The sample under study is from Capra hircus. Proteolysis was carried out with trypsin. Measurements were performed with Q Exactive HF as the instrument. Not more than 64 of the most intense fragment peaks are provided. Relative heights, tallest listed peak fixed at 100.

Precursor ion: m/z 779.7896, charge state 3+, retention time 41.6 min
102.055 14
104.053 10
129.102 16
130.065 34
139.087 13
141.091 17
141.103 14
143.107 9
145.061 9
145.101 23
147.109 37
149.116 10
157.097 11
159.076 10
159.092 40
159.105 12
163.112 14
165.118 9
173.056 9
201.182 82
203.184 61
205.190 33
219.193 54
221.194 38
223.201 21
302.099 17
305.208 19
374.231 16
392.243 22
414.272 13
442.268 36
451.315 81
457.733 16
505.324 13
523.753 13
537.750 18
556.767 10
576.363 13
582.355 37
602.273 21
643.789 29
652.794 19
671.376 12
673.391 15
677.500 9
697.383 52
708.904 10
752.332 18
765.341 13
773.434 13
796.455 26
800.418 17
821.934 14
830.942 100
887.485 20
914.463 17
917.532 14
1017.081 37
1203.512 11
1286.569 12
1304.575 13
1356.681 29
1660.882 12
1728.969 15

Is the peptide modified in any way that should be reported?
Yep: an iTRAQ 8-plex tag on the N-terminus and an iTRAQ 8-plex tag on K16.

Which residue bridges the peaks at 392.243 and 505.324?
Difference 113.081, in line with leucine or isoleucine (L/I) (residue mass 113.084).

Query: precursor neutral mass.
2336.347 Da, the result of (m/z minus 1.00728) times 3.

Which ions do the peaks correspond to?
y1+ 451.315
y3+ 677.500
b1+ 392.243
b2+ 505.324
b3+ 576.363
b10++ 673.391
b11++ 708.904
b12++ 773.434
b13+ 1660.882
b13++ 830.942
b14++ 887.485
b6-NH3+ 917.532
b13-H2O++ 821.934
Imm-E 102.055

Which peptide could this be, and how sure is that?
[iTRAQ8plex]-SLATTRPTVNAEDLLK[iTRAQ8plex]
Match probability: 0.99

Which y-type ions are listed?
y1 and y3.